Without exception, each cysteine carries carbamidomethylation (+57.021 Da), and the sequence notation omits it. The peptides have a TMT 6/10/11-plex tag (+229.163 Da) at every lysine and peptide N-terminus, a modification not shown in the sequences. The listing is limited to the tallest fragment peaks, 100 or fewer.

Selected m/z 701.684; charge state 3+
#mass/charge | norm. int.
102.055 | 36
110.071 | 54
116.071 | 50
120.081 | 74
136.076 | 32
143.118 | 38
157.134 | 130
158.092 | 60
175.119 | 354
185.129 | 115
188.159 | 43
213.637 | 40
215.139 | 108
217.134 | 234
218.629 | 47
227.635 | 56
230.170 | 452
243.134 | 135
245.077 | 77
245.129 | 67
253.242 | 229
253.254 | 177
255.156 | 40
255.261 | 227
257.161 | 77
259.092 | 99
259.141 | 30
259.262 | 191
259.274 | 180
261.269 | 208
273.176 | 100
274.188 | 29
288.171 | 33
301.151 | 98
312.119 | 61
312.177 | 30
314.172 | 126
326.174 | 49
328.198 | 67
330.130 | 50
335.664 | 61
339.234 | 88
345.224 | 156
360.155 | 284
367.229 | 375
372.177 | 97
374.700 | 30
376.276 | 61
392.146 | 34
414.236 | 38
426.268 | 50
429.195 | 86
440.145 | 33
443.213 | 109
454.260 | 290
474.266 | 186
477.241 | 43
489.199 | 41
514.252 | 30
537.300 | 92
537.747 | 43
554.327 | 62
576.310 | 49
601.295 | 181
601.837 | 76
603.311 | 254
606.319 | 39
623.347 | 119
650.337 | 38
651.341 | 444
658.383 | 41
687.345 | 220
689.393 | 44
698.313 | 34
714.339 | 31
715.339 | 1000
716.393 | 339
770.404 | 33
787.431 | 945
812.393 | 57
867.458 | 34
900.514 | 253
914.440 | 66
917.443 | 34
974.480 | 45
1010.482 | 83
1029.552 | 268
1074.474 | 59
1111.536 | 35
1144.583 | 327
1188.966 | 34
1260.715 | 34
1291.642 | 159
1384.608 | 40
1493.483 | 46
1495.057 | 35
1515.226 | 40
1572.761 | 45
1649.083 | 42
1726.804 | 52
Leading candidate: HSM(+15.99)NPFDEIAIEEAVR, 99%
Mods: oxidation on M3; Monoisotopic mass: 2102.0305 Da; Explained intensity: 74%; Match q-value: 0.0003; Source protein: Electron transfer flavoprotein subunit beta (MGAL_10B014513, A0A8B6FWX7); Residues: 129-144; Species: Mytilus galloprovincialis; Measured neutral mass: 2102.030 Da; Order not fixed by the main ion series: none
Peak annotations: 175.119 y1+; 274.188 y2+; 345.224 y3+; 474.266 y4+; 603.311 y5+; 716.393 y6+; 787.431 y7+; 900.514 y8+; 1029.552 y9+; 1144.583 y10+; 1291.642 y11+; 367.229 b1+; 454.260 b2+; 227.635 b2++; 601.295 b3+; 301.151 b3++; 715.339 b4+; 812.393 b5+; 537.747 b7++; 158.092 y1-NH3+; 257.161 y2-NH3+; 328.198 y3-NH3+; 770.404 y7-NH3+; 218.629 b2-H2O++; 537.300 b3-CH4SO+; 651.341 b4-CH4SO+; 698.313 b4-NH3+; 1010.482 b7-CH4SO+; 339.234 a1+; 426.268 a2+; 687.345 a4+; 157.134 int. IA-CO; 185.129 int. IA; 215.139 int. EI-CO; 217.134 int. PF-CO; 243.134 int. EI; 245.077 int. DE; 245.129 int. PF; 259.092 int. EE; 312.119 int. EEA-H2O; 314.172 int. EIA; 330.130 int. EEA; 360.155 int. PFD; 372.177 int. IEE; 392.146 int. FDE; 429.195 int. DEIA; 443.213 int. AIEE; 489.199 int. PFDE; 102.055 Imm-E; 110.071 Imm-H; 120.081 Imm-F; 230.170 cleaved tag

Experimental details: The origin of the sample is Mytilus galloprovincialis. Conditions of this sample: material: oocytes; multiplexed conditions: seawater control, DMSO 1.5 M, ethylene glycol 1.5 M, each cryoprotectant with flash freezing or monitored slow freezing; fraction: 3. Digestion was done with trypsin. Data acquired on LTQ Orbitrap Elite.